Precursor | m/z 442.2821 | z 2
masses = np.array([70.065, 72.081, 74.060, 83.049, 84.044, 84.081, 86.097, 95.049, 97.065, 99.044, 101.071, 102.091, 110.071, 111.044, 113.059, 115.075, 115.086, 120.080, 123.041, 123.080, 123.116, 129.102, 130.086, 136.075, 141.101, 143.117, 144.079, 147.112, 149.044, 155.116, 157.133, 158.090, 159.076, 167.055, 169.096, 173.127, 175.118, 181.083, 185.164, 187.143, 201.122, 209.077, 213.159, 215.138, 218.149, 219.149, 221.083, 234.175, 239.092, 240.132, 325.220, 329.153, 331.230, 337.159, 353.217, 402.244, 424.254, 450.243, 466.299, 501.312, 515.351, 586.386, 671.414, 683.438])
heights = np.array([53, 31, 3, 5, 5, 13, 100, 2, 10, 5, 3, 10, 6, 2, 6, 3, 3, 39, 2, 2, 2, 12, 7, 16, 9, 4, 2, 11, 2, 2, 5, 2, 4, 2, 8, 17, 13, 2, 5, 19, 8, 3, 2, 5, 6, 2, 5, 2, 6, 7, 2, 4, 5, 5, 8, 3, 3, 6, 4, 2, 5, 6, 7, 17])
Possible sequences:
1. LSPAALLAK: highly likely, 95%
Monoisotopic mass: 882.5539 Da
Precursor error: -4.8 ppm
Share of listed intensity explained: 52%
Bonds covered: 6 of 8
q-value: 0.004
Measured neutral mass: 882.550 Da
Fragment assignments: 70.065 = P immonium | 84.081 = K-NH3 immonium | 86.097 = L/I immonium | 129.102 = y1-H2O+ | 130.086 = y1-NH3+ | 141.101 = PA-CO internal | 147.112 = y1+ | 169.096 = PA internal | 173.127 = a2+ | 201.122 = b2+ | 218.149 = y2+ | 240.132 = PAA internal | 331.230 = y3+ | 353.217 = PAAL internal | 466.299 = PAALL internal | 515.351 = y5+ | 586.386 = y6+ | 683.438 = y7+

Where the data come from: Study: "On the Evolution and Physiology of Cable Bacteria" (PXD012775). The sample under study is from Candidatus Electronema. Digestion: trypsin. The mass spectrometer used for acquisition was Q Exactive. Fragment m/z values are singly charged equivalents where a charge could be assigned, and as recorded otherwise.